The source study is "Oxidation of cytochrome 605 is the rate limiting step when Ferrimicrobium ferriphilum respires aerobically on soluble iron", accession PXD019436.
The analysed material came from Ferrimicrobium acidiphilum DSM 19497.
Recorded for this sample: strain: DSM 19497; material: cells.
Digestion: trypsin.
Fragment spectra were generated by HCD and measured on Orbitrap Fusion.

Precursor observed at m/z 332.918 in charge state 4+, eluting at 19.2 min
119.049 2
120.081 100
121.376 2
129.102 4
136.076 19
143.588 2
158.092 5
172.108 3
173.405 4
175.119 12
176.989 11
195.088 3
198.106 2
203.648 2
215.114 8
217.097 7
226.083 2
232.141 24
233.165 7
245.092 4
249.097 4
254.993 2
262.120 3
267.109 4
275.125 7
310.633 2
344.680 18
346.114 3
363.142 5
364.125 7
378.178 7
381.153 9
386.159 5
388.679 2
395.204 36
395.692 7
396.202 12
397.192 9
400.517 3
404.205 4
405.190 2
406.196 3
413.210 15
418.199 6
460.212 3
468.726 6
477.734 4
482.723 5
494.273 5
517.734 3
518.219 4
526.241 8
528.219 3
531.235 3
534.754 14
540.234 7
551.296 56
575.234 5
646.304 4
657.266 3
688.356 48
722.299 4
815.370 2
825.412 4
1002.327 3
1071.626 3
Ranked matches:
1) LFNQ(deam)HHGVYGR, 85%
2) LFN(deam)QHHGVYGR, 15%
Elemental formula: C60H85N19O16
Calculated monoisotopic mass: 1327.6422 Da
Intensity explained: 72%
Cleavages seen: 9 of 10
Organism: Ferrimicrobium acidiphilum
Marked peaks (top candidate): F immonium (120.081); y5 (551.296); y6 (688.356); y3 (395.204); y2 (232.141); Y immonium (136.076); y6++ (344.680); y7++ (413.210); y9++ (534.754); y1 (175.119); internal NQ(deam)H (381.153); y9-NH3++ (526.241); y2-NH3 (215.114); y3-NH3 (378.178); internal HH (275.125); a2 (233.165); b7++ (418.199); y4 (494.273); y1-NH3 (158.092); internal Q(deam)H (267.109); y7 (825.412); y8++ (477.734); internal HG (195.088); internal FN (262.120); internal FNQ(deam)H (528.219); y3++ (198.106)